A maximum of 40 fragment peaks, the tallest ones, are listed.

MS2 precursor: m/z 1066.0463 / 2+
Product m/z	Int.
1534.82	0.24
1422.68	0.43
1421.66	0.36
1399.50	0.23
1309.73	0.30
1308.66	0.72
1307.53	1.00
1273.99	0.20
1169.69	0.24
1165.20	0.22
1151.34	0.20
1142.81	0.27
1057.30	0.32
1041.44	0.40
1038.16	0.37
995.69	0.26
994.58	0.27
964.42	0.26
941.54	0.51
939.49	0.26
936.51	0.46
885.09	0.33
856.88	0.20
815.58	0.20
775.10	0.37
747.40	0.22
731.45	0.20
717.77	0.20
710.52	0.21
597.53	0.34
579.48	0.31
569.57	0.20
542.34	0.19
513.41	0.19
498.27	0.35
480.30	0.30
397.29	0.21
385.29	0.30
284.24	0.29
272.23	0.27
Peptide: TVAILVINPC(+57.02)NPC(+57.02)GNVFSR [90%]
Modifications: carbamidomethylation on C10 and carbamidomethylation on C13 | Calculated mass: 2130.0714 Da | Intensity explained: 43% | Cleavages seen: 7 of 18 | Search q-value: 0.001 | Order not fixed by the main ion series: T1-A3, P9-N11, P12-R19
What each peak is:
* 272.23 = b3
* 385.29 = b4
* 480.30 = b5-H2O
* 498.27 = b5
* 569.57 = a6
* 579.48 = b6-H2O
* 597.53 = b6
* 710.52 = b7
* 936.51 = y8
* 1057.30 = prec-H2O²⁺
* 1307.53 = y11
* 1308.66 = y11 13C
* 1421.66 = y12
* 1534.82 = y13

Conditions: The material is from Arabidopsis thaliana. Digestion protease: trypsin. Source instrument: Orbitrap Fusion. Fragment m/z values are accurate only to about 0.5.